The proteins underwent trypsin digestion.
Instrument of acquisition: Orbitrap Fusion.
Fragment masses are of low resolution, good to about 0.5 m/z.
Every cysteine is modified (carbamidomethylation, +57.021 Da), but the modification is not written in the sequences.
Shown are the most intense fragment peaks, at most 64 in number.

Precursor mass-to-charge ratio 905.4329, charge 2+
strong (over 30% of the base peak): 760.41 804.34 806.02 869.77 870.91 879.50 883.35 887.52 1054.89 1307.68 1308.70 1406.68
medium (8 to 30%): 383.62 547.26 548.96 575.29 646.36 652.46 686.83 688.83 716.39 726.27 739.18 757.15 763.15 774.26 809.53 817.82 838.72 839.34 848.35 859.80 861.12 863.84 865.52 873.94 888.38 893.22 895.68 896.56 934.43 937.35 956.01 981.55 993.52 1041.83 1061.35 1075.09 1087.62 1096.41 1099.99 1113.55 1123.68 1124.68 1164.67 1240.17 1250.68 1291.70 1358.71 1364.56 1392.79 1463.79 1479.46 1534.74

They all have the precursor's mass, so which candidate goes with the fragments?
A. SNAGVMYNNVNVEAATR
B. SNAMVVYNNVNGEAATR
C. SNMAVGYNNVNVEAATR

C, namely SNMAVGYNNVNVEAATR. Matched b and y ions stand at 10 for A, 9 for B and 13 for C.

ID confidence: very high, 99%
Peaks accounted for: 547.26 = y5; 646.36 = y6; 760.41 = y7; 934.43 = b9-NH3; 1087.62 = y10; 1164.67 = b11; 1250.68 = y11; 1307.68 = y12; 1308.70 = y12 iso1; 1392.79 = b13; 1406.68 = y13; 1463.79 = b14; 1534.74 = b15